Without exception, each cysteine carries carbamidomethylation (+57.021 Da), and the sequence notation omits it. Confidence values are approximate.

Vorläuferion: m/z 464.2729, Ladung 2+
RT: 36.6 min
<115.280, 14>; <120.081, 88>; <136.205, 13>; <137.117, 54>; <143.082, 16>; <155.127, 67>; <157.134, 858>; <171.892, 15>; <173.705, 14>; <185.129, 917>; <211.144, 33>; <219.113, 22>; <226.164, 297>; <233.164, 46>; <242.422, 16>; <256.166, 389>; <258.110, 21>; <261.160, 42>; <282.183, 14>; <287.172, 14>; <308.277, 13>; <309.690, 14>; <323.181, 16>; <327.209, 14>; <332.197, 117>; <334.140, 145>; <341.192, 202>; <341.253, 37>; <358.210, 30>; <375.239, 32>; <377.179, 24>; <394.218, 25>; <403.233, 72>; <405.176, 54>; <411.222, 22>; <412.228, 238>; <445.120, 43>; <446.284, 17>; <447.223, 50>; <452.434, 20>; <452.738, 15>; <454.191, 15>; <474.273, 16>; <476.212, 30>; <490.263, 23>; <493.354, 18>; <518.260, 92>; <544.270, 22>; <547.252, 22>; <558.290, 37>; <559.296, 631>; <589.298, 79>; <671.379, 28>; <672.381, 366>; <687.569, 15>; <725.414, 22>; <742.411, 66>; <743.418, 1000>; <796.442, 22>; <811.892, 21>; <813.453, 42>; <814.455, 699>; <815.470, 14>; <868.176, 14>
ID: LAALFADAK[Label:13C(6)15N(2)] [near certain]
Formula: C37[13C]6H70N8[15N]2O12
Explained intensity: 87%
Bonds covered: 8 of 8
Protein: Isochorismate synthase EntC (entC, P0AEJ3)
Position in protein: 57-65
Organism: Escherichia coli
Measured neutral mass: 926.531 Da
Residues whose order the peaks leave open: none
Fragment assignments:
<115.280, 14> "unknown"; <120.081, 88> "immonium F"; <136.205, 13> "unknown"; <137.117, 54> "y1-H2O"; <143.082, 16> "internal-AA"; <155.127, 67> "y1"; <157.134, 858> "a2"; <171.892, 15> "unknown"; <173.705, 14> "unknown"; <185.129, 917> "b2"; <211.144, 33> "unknown"; <219.113, 22> "internal-FA"; <226.164, 297> "y2"; <233.164, 46> "internal-LF-CO"; <242.422, 16> "unknown"; <256.166, 389> "b3"; <258.110, 21> "internal-ADA"; <261.160, 42> "internal-LF"; <282.183, 14> "unknown"; <287.172, 14> "unknown"; <308.277, 13> "unknown"; <309.690, 14> "unknown"; <323.181, 16> "y3-H2O"; <327.209, 14> "unknown"; <332.197, 117> "internal-ALF"; <334.140, 145> "internal-FAD"; <341.192, 202> "y3"; <341.253, 37> "unknown"; <358.210, 30> "unknown"; <375.239, 32> "unknown"; <377.179, 24> "unknown"; <394.218, 25> "y4-H2O"; <403.233, 72> "internal-AALF"; <405.176, 54> "internal-FADA"; <411.222, 22> "unknown"; <412.228, 238> "y4"; <445.120, 43> "unknown"; <446.284, 17> "unknown"; <447.223, 50> "internal-LFAD"; <452.434, 20> "unknown"; <452.738, 15> "unknown"; <454.191, 15> "unknown"; <474.273, 16> "unknown"; <476.212, 30> "unknown"; <490.263, 23> "unknown"; <493.354, 18> "unknown"; <518.260, 92> "unknown"; <544.270, 22> "unknown"; <547.252, 22> "unknown"; <558.290, 37> "unknown"; <559.296, 631> "y5"; <589.298, 79> "unknown"; <671.379, 28> "unknown"; <672.381, 366> "y6"; <687.569, 15> "unknown"; <725.414, 22> "y7-H2O"; <742.411, 66> "unknown"; <743.418, 1000> "y7"; <796.442, 22> "y8-H2O"; <811.892, 21> "unknown"; <813.453, 42> "unknown"; <814.455, 699> "y8"; <815.470, 14> "y8 iso1"; <868.176, 14> "unknown"

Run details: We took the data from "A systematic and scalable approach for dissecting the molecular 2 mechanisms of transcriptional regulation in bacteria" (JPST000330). The analysed material came from Escherichia coli. The digest was prepared with trypsin. Mass spectrometer: LTQ Orbitrap Elite. Fragmentation method: HCD.